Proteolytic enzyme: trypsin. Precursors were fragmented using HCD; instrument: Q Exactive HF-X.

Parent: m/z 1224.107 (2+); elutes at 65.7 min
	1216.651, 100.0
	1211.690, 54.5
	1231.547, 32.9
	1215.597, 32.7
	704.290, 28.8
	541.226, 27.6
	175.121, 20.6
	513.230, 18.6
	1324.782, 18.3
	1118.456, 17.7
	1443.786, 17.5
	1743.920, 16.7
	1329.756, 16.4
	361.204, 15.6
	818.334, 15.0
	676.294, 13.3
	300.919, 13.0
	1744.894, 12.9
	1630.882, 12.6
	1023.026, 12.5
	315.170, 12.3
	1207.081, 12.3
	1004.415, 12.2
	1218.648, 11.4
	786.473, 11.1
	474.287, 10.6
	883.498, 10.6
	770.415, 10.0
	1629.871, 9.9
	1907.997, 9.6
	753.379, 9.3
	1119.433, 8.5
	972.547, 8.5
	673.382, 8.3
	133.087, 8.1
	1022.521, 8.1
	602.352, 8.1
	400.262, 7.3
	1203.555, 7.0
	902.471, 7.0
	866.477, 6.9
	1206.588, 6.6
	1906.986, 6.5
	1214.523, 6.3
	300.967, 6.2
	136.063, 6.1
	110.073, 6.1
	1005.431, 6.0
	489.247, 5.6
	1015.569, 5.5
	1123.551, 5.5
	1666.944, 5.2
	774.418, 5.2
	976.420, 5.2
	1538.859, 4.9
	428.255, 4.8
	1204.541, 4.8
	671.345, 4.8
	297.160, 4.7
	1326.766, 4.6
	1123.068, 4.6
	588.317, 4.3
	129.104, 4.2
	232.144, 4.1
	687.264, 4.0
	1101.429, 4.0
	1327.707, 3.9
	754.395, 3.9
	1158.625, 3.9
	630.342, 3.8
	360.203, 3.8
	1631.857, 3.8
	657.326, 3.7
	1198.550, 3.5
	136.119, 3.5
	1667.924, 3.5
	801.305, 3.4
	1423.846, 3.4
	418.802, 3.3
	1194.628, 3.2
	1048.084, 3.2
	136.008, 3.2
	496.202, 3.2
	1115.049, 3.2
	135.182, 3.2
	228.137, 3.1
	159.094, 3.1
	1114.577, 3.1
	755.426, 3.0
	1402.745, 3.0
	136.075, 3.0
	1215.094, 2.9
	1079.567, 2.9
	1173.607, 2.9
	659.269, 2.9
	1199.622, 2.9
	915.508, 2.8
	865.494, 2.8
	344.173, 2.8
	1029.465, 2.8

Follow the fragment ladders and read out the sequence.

A precursor at m/z 1224.107 with charge 2+ means a neutral mass of 2446.199 Da.

y series from the C-terminal end, starting value H2O + H+ (19.018):
y1 175.121: +156.103 = R
y2 361.204: +186.083 = W
y3 474.287: +113.083 = L/I
y4 602.352: +128.065 = Q
y5 673.382: +71.030 = A
y6 786.473: +113.091 = L/I
y7 915.508: +129.035 = E
y8 972.547: +57.039 = G
y10 1216.651: +244.104 = possibly F + P, or M(+15.99) + P
y12 1443.786: +227.135 = possibly A + R, or L/I + N, or Q + V
y13 1629.871: +186.085 = W
y14 1743.920: +114.049 = N
y15 1906.986: +163.066 = Y
Delta mass, final y ion to intact peptide (MH+): 540.22 = an unresolved gap

Take a proton (1.007) as the start and read the b series from the N-terminus:
b ion 541.226: +540.219 = an unresolved gap
b ion 704.290: +163.064 = Y
b ion 818.334: +114.044 = N
b ion 1004.415: +186.081 = W
b ion 1118.456: +114.041 = N
b ion 1231.547: +113.091 = L/I

That gives [540.219 Da]YNWNL[244.104 Da]GELAQLWR; these steps do not settle the rest. L stands for leucine or isoleucine, which have the same mass.

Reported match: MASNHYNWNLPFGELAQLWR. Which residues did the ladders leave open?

- MASNH: calculated 540.211, observed 540.219
- PF: calculated 244.121, observed 244.104
Whole peptide: calculated 2446.164 Da, measured 2446.199.

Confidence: 99%
Assigned peaks: 110.07 [immonium H], 136.08 [immonium Y], 159.09 [immonium W], 175.12 [y(1)], 228.14 [NL internal], 344.17 [y(2)-NH3], 361.20 [y(2)], 474.29 [y(3)], 513.23 [a(5)], 541.23 [b(5)], 602.35 [y(4)], 673.38 [y(5)], 676.29 [a(6)], 687.26 [b(6)-NH3], 704.29 [b(6)], 786.47 [y(6)], 801.31 [b(7)-NH3], 818.33 [b(7)], 915.51 [y(7)], 972.55 [y(8)], 976.42 [a(8)], 1004.42 [b(8)], 1022.52 [y(16) 2+], 1023.03 [y(16) 2+ iso1], 1101.43 [b(9)-NH3], 1118.46 [b(9)], 1123.07 [y(18) 2+], 1199.62 [y(10)-NH3], 1203.56 [a(10)], 1214.52 [b(10)-NH3], 1215.09 [parent-H2O 2+], 1215.60 [parent-NH3 2+], 1216.65 [y(10)], 1231.55 [b(10)], 1329.76 [y(11)], 1443.79 [y(12)], 1629.87 [y(13)], 1630.88 [y(13) iso1], 1743.92 [y(14)], 1906.99 [y(15)], 1908.00 [y(15) iso1]